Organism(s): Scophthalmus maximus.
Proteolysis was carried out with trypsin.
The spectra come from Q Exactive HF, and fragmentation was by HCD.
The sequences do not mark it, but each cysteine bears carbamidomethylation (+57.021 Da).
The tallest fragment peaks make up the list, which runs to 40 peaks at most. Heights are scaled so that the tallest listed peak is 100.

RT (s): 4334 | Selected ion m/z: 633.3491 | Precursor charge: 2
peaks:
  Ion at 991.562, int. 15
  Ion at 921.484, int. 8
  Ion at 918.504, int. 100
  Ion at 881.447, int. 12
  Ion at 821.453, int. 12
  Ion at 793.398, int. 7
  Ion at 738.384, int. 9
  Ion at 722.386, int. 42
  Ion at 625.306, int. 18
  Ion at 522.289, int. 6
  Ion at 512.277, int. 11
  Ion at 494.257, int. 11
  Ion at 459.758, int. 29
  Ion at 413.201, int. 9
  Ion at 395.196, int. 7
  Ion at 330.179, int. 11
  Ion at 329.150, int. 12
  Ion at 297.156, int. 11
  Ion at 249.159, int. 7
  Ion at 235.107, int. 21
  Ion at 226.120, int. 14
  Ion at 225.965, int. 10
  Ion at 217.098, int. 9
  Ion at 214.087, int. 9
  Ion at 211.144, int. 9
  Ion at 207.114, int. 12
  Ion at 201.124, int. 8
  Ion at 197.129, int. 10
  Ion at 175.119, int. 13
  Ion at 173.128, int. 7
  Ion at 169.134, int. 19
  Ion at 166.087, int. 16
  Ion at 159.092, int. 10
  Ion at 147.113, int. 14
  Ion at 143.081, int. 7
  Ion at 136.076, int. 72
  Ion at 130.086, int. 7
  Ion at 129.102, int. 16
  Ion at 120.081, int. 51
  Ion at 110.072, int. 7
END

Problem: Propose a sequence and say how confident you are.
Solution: {"FSLPVSLAEFR": "99%"}

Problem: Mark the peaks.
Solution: y1 at 175.119, y6 at 722.386, y7 at 821.453, y8 at 918.504, y8 2+ at 459.758, b2 at 235.107, b2-H2O at 217.098, b3-H2O at 330.179, a2 at 207.114, int PV-CO at 169.134, int SL-CO at 173.128, int PV at 197.129, int SL at 201.124, int LP at 211.144, imm F at 120.081

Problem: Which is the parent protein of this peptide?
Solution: GATOR complex protein NPRL3 (NPRL3, A0A8D2ZUM3), residues 409 to 419 (shared; other genes: 2).

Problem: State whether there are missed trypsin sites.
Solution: No missed cleavages.